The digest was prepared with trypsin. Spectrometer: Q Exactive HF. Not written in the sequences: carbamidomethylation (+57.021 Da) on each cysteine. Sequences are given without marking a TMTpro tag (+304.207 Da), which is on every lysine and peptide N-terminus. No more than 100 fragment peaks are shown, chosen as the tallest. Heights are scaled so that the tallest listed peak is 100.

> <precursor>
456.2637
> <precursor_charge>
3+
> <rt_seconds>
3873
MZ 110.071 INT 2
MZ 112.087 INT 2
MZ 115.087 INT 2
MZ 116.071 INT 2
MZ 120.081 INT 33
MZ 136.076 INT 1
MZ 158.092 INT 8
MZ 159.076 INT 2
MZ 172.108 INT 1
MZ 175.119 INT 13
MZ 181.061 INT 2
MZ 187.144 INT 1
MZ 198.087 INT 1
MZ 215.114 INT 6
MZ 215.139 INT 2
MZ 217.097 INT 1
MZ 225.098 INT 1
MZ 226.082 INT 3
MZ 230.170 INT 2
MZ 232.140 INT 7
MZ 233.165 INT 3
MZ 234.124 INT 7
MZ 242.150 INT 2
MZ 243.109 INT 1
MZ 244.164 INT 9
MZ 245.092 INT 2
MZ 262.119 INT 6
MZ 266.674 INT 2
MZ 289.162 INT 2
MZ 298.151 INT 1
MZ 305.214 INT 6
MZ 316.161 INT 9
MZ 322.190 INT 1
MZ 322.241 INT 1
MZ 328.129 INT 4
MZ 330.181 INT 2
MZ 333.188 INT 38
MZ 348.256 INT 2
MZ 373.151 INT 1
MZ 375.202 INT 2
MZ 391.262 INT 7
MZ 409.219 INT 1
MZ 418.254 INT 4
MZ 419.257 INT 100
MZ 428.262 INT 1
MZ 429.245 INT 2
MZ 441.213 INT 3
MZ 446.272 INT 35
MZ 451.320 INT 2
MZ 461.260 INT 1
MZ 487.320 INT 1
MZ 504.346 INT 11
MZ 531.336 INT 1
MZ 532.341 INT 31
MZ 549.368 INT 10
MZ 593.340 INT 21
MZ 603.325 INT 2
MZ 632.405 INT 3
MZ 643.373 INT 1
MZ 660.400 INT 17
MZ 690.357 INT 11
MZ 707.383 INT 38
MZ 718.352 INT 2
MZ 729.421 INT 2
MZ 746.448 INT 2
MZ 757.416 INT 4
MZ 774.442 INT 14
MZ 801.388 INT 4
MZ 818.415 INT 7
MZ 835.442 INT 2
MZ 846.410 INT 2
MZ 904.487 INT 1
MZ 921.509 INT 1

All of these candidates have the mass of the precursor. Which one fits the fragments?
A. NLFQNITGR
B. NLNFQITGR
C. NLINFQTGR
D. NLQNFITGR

NLQNFITGR, labeled D. Matched b and y ions per candidate: 8 for A, 8 for B, 6 for C and 12 for D.

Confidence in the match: confident
Peak identities:
175.12: y(1)+
232.14: y(2)+
333.19: y(3)+
446.27: y(4)+
593.34: y(5)+
707.38: y(6)+
835.44: y(7)+
419.26: b(1)+
532.34: b(2)+
660.40: b(3)+
774.44: b(4)+
921.51: b(5)+
158.09: y(1)-NH3+
215.11: y(2)-NH3+
316.16: y(3)-NH3+
428.26: y(4)-H2O+
429.25: y(4)-NH3+
690.36: y(6)-NH3+
818.42: y(7)-NH3+
409.22: y(7)-H2O++
643.37: b(3)-NH3+
757.42: b(4)-NH3+
904.49: b(5)-NH3+
391.26: a(1)+
504.35: a(2)+
632.41: a(3)+
746.45: a(4)+
159.08: internal TG
187.14: internal IT-CO
215.14: internal IT
234.12: internal NF-CO
242.15: internal LQ
243.11: internal QN
262.12: internal NF
375.20: internal NFI
112.09: imm R-NH3
120.08: imm F
305.21: whole tag